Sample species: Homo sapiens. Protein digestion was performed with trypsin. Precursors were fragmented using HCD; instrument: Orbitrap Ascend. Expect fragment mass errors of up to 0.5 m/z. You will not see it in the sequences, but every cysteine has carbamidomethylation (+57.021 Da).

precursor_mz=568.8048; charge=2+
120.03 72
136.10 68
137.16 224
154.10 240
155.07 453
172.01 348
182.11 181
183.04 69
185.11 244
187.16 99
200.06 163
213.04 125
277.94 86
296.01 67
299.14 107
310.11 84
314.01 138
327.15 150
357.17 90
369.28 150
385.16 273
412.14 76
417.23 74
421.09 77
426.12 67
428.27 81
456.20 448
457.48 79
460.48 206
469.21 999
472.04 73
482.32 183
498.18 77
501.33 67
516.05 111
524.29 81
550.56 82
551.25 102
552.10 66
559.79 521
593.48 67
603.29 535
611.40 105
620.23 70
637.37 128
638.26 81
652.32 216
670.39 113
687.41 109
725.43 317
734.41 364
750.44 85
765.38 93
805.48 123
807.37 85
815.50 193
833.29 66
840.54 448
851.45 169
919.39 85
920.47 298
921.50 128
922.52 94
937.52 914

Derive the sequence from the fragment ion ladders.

For precursor m/z 568.8048 and charge 2+: neutral mass 1135.595 Da.

The y series goes from the C-terminus, and its starting value is water plus a proton (19.018):
y(n) 155.07: +136.05 = a gap (residues unknown)
y(n) 369.28: +214.21 = perhaps D + V, or L/I + T (order unknown)
y(n) 482.32: +113.04 = L/I
y(n) 611.40: +129.08 = E
y(n) 725.43: +114.03 = N
y(n) 840.54: +115.11 = D
y(n) 937.52: +96.98 = P
From: last y ion; to: whole peptide (MH+); difference: 199.08 = perhaps A + K/Q (order unknown)

b series, read from the N-terminus, beginning at a proton (1.007):
b2 200.06: +199.05 = perhaps A + K/Q (order unknown)
b4 412.14: +212.08 = perhaps D + P, or L/I + V (order unknown)

That gives <gap 199.05>PDNEL<gap 214.21><gap 136.05>; these steps do not settle the rest. Leu and Ile weigh the same, so both are written L.

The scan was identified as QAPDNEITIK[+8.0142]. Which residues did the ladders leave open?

199.05 Da is QA, whose residues add up to 199.096.
214.21 Da is TI, whose residues add up to 214.132.
136.05 Da is K[+8.0142], whose residues add up to 136.109.
Whole peptide: calculated 1135.596 Da, measured 1135.595.

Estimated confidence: 99%
Annotated peaks:
137.16 → y(1)-H2O
155.07 → y(1)
172.01 → a(2)
182.11 → b(2)-H2O
200.06 → b(2)
369.28 → y(3)
412.14 → b(4)
469.21 → y(8)++
482.32 → y(4)
498.18 → a(5)
559.79 → prec-H2O++
593.48 → y(5)-H2O
611.40 → y(5)
725.43 → y(6)
750.44 → b(7)-H2O
840.54 → y(7)
851.45 → b(8)-H2O
920.47 → y(8)-NH3
921.50 → y(8)-NH3 13C
937.52 → y(8)